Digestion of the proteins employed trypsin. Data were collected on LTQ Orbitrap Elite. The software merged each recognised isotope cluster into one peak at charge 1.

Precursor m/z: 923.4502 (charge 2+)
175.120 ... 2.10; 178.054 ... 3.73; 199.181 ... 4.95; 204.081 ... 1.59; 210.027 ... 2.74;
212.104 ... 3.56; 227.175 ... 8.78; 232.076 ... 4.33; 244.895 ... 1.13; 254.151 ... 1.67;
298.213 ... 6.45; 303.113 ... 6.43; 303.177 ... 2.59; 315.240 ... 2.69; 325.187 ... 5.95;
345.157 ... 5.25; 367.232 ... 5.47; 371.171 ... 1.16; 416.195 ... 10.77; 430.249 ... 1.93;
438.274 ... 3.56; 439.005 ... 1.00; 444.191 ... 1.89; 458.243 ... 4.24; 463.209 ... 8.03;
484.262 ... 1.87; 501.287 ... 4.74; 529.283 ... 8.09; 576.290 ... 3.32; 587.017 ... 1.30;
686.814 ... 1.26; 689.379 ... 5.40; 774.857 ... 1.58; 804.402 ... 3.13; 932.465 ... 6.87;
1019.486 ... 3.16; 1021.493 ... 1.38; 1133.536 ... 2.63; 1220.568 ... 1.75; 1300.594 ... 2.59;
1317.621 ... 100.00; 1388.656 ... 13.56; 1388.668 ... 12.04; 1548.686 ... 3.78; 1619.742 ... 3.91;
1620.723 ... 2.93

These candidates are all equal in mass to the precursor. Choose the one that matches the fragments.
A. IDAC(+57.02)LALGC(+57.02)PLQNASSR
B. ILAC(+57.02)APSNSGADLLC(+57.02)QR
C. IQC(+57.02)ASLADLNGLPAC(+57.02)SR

ILAC(+57.02)APSNSGADLLC(+57.02)QR (B).

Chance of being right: 99%
Ion assignments: 175.120 -> y1+, 199.181 -> a2+, 204.081 -> int(AC(+57.02)-CO), 227.175 -> b2+, 232.076 -> int(AC(+57.02)), 298.213 -> b3+, 303.113 -> int(AC(+57.02)A), 303.177 -> y2+, 345.157 -> int(LAC(+57.02)), 416.195 -> int(LAC(+57.02)A), 430.249 -> a4+, 458.243 -> b4+, 463.209 -> y3+, 501.287 -> a5+, 529.283 -> b5+, 576.290 -> y4+, 689.379 -> y5+, 774.857 -> y14++, 804.402 -> y6+, 932.465 -> y8+, 1019.486 -> y9+, 1133.536 -> y10+, 1220.568 -> y11+, 1300.594 -> y12-NH3+, 1317.621 -> y12+, 1388.656 -> y13+, 1548.686 -> y14+, 1619.742 -> y15+